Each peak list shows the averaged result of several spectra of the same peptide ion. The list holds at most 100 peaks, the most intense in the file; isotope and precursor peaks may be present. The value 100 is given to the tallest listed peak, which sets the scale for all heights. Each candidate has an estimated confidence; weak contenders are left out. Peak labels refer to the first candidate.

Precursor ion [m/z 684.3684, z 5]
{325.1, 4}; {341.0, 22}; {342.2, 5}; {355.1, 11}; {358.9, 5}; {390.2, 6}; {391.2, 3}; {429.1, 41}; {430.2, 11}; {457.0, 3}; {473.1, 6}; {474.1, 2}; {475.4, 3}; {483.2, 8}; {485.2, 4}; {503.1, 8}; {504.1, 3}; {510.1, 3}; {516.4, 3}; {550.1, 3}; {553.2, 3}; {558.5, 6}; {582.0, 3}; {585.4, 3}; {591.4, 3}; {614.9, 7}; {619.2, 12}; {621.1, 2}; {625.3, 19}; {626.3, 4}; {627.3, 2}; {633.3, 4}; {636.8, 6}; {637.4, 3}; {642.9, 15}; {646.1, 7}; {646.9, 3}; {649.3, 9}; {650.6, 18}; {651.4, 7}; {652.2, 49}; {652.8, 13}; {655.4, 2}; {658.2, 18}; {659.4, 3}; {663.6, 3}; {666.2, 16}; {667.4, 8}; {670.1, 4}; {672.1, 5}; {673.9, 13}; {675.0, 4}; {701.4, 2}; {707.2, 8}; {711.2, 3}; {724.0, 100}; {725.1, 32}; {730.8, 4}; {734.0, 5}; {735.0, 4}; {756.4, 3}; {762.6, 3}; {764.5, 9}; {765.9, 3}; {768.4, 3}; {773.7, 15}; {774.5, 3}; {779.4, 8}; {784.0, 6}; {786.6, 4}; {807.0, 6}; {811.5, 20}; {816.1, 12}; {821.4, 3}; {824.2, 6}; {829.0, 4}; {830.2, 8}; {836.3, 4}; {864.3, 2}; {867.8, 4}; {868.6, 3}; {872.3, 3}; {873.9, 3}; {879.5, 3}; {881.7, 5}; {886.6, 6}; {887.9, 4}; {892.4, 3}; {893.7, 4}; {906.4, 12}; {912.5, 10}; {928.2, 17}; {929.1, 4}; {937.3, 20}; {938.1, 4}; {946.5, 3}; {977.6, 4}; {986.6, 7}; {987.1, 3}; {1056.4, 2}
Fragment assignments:
- b6, 585.4
- b17 3+ or y16-H2O 3+, 625.3
- b12 2+ or y11 2+, 650.6
- b18 3+, 658.2
- y12 2+, 724.0
- b14 2+, 764.5
- y13 2+, 773.7
- b9, 912.5
- b17-H2O 2+, 928.2
- b17 2+ or y16-H2O 2+, 937.3
Suggested sequence: GTQGKIVDLMKQLDEDTVFALVNYIFFKGK
Match confidence: 99%
Modified residues: none
Formula: C158H249N37O45S
Calculated mass: 3416.8054 Da
Share of listed intensity explained: 27%
Backbone bonds with an ion: 5 of 29
Protein match: Alpha-1-antiproteinase (Serpina1, P17475)
Protein positions: 182-211
Protein's organism: Rattus norvegicus

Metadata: Sample from Rattus norvegicus. Peptide fragmentation: CID. Low-resolution MS/MS; allow 0.5 m/z on fragment masses.